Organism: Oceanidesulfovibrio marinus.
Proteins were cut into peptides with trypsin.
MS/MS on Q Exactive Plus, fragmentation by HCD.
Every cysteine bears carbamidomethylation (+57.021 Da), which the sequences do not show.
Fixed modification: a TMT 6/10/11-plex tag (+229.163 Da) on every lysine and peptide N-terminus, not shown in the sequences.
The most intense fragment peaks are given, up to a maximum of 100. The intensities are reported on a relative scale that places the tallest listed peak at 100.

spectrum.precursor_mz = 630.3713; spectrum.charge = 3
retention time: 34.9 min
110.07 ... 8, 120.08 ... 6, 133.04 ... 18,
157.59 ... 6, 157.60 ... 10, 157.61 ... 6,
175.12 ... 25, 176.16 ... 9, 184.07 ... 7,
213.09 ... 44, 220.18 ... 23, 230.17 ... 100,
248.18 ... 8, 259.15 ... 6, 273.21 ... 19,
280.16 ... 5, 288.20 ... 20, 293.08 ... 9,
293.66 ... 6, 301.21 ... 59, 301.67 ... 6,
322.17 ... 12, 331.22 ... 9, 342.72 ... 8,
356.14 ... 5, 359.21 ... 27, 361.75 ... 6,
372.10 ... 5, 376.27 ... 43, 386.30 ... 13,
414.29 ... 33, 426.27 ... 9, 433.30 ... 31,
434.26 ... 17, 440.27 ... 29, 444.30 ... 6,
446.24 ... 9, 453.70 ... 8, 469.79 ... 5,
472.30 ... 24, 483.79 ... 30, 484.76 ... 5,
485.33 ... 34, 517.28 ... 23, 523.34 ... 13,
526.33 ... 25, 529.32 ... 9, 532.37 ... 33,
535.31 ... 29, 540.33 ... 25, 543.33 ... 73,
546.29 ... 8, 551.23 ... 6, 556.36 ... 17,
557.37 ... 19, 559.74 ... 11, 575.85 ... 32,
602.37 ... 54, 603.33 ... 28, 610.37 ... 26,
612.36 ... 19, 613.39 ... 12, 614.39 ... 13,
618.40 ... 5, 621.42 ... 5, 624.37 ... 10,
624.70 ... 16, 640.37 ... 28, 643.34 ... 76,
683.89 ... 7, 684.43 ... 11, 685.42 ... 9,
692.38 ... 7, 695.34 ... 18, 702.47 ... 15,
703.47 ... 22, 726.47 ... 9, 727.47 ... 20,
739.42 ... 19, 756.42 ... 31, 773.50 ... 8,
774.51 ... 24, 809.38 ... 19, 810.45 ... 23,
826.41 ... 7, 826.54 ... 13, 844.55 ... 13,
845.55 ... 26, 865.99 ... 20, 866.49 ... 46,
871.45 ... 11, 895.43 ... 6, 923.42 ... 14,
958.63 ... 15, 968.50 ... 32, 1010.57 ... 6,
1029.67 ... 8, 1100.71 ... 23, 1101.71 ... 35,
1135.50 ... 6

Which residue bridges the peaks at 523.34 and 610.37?
Subtraction gives 87.03, which matches the residue mass of serine (S) (87.03).

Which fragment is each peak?
y1 376.27, y2 523.34, y3 610.37, y4 739.42, y5 810.45, y7 1010.57, b3²⁺ 440.27, b4²⁺ 483.79, b5²⁺ 540.33, b6²⁺ 575.85, b7²⁺ 640.37, b8²⁺ 683.89, parent-H2O³⁺ 624.37, imm(F) 120.08, whole tag 230.17, parent-H2O³⁺ iso1 624.70

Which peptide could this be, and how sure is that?
KYESIAESFK
Confidence in the match: very high
Other possibilities: none in contention
Likely also present: GFTCNNPDIPEELR, charge 3, m/z 630.98; its peaks: y1 175.12, y2 288.20, b2 434.26, b3 535.31, y4 546.29, y5 643.34, b4 695.34, y6 756.42, b5 809.38, y7 871.45, b6 923.42, y8 968.50, b8 1135.50